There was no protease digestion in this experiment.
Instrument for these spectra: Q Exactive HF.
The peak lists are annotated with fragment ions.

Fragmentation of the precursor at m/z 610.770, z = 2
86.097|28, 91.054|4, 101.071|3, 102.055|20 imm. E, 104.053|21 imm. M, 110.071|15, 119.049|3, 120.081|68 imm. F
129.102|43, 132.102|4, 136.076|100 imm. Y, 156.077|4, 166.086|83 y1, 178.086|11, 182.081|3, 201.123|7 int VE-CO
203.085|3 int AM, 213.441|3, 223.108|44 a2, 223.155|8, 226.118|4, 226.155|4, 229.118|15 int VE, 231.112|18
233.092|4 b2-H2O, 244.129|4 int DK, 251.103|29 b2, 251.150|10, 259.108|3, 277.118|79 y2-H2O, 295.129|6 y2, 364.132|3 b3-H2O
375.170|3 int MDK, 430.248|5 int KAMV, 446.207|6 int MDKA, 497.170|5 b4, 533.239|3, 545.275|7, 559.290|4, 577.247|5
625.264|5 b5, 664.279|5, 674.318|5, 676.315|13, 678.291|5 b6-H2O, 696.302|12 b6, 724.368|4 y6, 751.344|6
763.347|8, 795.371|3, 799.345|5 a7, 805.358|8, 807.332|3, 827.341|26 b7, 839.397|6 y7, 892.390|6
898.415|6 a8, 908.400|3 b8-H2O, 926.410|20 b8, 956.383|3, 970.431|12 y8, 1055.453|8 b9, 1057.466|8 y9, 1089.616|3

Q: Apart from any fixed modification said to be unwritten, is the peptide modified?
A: Nope.

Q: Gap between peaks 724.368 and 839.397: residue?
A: Delta = 115.029; match: aspartate (D) (residue mass 115.027).

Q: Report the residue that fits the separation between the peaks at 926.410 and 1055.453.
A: A residue mass of 129.043, that of glutamate (E), matches the observed gap of 129.043.

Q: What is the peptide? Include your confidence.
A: YSMDKAMVEF (0.99)

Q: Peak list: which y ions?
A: y1, y2, y6, y7, y8 and y9.

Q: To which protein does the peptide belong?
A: E3 SUMO-protein ligase NSE2 (NSMCE2, Q96MF7, Homo sapiens), residues 59 to 68.

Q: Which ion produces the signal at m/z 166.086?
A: What appears at m/z 166.086 is y1, namely the last residue (F), charge 1+.

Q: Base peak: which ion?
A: The ion imm. Y gives the peak at m/z 136.076; it corresponds to the immonium ion of tyrosine.